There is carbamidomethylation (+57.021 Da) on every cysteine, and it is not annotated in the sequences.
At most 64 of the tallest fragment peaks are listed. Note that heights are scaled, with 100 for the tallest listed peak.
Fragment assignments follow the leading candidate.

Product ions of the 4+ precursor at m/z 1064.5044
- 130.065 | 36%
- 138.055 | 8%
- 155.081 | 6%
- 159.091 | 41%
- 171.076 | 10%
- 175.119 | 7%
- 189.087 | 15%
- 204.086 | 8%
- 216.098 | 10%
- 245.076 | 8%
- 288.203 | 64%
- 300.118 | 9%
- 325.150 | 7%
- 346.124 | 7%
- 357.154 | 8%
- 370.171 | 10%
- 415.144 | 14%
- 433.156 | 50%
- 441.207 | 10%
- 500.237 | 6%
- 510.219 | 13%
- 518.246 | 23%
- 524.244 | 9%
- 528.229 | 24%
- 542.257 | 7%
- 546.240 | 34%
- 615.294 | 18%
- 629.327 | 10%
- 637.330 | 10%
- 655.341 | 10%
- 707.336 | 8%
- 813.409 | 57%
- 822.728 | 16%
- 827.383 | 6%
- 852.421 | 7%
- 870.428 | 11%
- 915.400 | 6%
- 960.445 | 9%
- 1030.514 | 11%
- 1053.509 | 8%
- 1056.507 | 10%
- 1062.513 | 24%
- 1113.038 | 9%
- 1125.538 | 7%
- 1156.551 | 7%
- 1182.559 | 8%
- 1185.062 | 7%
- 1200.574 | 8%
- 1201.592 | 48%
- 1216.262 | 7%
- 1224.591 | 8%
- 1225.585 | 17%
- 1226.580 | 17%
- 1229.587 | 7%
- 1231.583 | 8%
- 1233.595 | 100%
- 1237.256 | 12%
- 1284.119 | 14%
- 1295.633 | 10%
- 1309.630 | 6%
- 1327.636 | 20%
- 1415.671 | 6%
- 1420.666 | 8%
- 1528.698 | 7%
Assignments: y1 at 175.119, y2 at 288.203, y5 at 629.327, y7 at 813.409, y8 at 960.445, y11 at 1229.587, y11++ at 615.294, y13++ at 707.336, y19++ at 1062.513, y20++ at 1113.038, y21++ at 1156.551, y22++ at 1185.062, y23++ at 1233.595, y23+++ at 822.728, y24++ at 1284.119, y25++ at 1327.636, y26++ at 1420.666, y35+++ at 1237.256, b2 at 189.087, b4 at 433.156, b5 at 546.240, b9 at 915.400, b12 at 1200.574, b14 at 1415.671, y19-CH4SO++ at 1030.514, y19-H2O++ at 1053.509, y23-CH4SO++ at 1201.592, y23-H2O++ at 1224.591, y25-CH4SO++ at 1295.633, b2-H2O at 171.076, b3-H2O at 300.118, b4-H2O at 415.144, b5-H2O at 528.229, b12-H2O at 1182.559, a5 at 518.246, internal PG at 155.081, internal SQ at 216.098, internal ED at 245.076, internal TED at 346.124, internal PGSQ at 370.171, internal PGSQA at 441.207, internal PGSQAT at 542.257, imm(W) at 159.091
Best hit: STEDLPGSQATLSQWSTPGSTPSRWPSPSPTAM[Oxidation]PSPEDLR
Estimated probability: 0.99
Theoretical neutral mass: 4253.9811 Da
Precursor mass error: +1.7 ppm
Intensity explained: 78%
Source protein: Protein MENT (MENT, Q9BUN1)
Location: 161-200
Stretches of unproven order: S1-T2, E3-D4, P6-Q9, A10-L12, S13-Q14, P22-S27, P28-S29, P30-A32, P34-S35, P36-D38

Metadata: Derived from Homo sapiens. The sample: material: ejaculated spermatozoa. Peptides were generated by digestion with trypsin. Frag. method: HCD.